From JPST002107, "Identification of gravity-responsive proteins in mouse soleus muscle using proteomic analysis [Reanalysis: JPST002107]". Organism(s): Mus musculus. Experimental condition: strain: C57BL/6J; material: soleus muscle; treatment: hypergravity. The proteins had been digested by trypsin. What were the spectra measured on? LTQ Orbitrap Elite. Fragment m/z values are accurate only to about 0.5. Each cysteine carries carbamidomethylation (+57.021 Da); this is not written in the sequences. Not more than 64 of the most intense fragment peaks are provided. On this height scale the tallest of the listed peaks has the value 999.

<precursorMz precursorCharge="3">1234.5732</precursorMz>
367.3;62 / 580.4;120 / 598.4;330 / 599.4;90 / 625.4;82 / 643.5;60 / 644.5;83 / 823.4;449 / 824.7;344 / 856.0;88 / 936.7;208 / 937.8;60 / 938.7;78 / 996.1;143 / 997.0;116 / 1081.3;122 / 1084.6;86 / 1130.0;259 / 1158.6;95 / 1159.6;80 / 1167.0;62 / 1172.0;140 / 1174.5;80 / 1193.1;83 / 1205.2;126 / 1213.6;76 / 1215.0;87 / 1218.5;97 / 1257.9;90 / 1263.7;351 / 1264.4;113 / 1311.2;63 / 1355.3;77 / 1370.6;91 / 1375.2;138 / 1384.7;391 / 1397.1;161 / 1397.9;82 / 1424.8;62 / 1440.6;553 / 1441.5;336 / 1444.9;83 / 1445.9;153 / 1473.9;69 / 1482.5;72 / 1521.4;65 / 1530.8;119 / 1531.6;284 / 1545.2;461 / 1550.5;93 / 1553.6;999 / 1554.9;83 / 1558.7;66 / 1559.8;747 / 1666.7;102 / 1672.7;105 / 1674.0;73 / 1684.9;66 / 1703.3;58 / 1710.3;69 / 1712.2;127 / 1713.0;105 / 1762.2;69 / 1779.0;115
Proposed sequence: TGDSGPAGP[Oxidation]PGPP[Oxidation]GPP[Oxidation]GPP[Oxidation]GPPSGGYDFSFLPQPPQEK, 0.15; alternatively TGDSGPAGPP[Oxidation]GP[Oxidation]PGPP[Oxidation]GPP[Oxidation]GPPSGGYDFSFLPQPPQEK, 0.10; alternatively TGDSGPAGP[Oxidation]P[Oxidation]GPPGPP[Oxidation]GPP[Oxidation]GPPSGGYDFSFLPQPPQEK, 0.05
Precursor neutral mass: 3700.698 Da
Ions assigned under the best match:
367.3;62 "n/a" / 580.4;120 "y5-18" / 598.4;330 "y5" / 599.4;90 "y5 13C" / 625.4;82 "b8-18" / 643.5;60 "b8" / 644.5;83 "n/a" / 823.4;449 "y7" / 824.7;344 "n/a" / 856.0;88 "n/a" / 936.7;208 "y8" / 937.8;60 "y8 13C" / 938.7;78 "n/a" / 996.1;143 "y18(2+)" / 997.0;116 "n/a" / 1081.3;122 "y20(2+)" / 1084.6;86 "n/a" / 1130.0;259 "n/a" / 1158.6;95 "n/a" / 1159.6;80 "n/a" / 1167.0;62 "n/a" / 1172.0;140 "n/a" / 1174.5;80 "n/a" / 1193.1;83 "b27(2+)" / 1205.2;126 "n/a" / 1213.6;76 "n/a" / 1215.0;87 "y23(2+)" / 1218.5;97 "n/a" / 1257.9;90 "b28-18(2+)" / 1263.7;351 "n/a" / 1264.4;113 "n/a" / 1311.2;63 "n/a" / 1355.3;77 "n/a" / 1370.6;91 "n/a" / 1375.2;138 "n/a" / 1384.7;391 "n/a" / 1397.1;161 "y27(2+)" / 1397.9;82 "n/a" / 1424.8;62 "n/a" / 1440.6;553 "b31(2+)" / 1441.5;336 "n/a" / 1444.9;83 "b17" / 1445.9;153 "n/a" / 1473.9;69 "y29(2+)" / 1482.5;72 "n/a" / 1521.4;65 "y30-18(2+)" / 1530.8;119 "n/a" / 1531.6;284 "n/a" / 1545.2;461 "n/a" / 1550.5;93 "n/a" / 1553.6;999 "n/a" / 1554.9;83 "n/a" / 1558.7;66 "y31(2+)" / 1559.8;747 "n/a" / 1666.7;102 "n/a" / 1672.7;105 "n/a" / 1674.0;73 "n/a" / 1684.9;66 "n/a" / 1703.3;58 "n/a" / 1710.3;69 "n/a" / 1712.2;127 "n/a" / 1713.0;105 "n/a" / 1762.2;69 "n/a" / 1779.0;115 "n/a"